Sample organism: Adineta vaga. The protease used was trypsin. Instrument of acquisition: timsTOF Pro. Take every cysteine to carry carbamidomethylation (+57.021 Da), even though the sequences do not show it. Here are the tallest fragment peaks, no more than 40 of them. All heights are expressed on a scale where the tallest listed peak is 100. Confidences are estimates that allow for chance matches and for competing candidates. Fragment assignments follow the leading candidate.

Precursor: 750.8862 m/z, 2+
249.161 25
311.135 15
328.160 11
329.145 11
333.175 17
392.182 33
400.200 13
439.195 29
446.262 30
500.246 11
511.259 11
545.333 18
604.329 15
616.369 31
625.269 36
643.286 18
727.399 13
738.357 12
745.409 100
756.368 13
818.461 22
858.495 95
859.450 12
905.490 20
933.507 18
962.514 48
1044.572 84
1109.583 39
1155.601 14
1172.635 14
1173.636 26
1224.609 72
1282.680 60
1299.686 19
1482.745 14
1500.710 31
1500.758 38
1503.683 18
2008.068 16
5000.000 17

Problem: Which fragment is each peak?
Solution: 745.409 -> y7, 858.495 -> y8, 1044.572 -> y9, 1282.680 -> y11-H2O, 625.269 -> b5-H2O, 616.369 -> y6, 446.262 -> y4, 439.195 -> b4-H2O, 545.333 -> y5, 643.286 -> b5, 333.175 -> y3, 311.135 -> b3-H2O, 1172.635 -> y10, 1155.601 -> y10-NH3, 756.368 -> b6, 727.399 -> y7-H2O, 738.357 -> b6-H2O, 328.160 -> int(AQQ), 329.145 -> b3

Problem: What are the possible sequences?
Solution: EAQQWIEAVIGEK [0.99]

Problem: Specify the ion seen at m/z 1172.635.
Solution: The ion at m/z 1172.635 is y10, corresponding to the last 10 residues (QWIEAVIGEK), charge 1+.

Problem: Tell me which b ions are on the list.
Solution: b3, b5 and b6.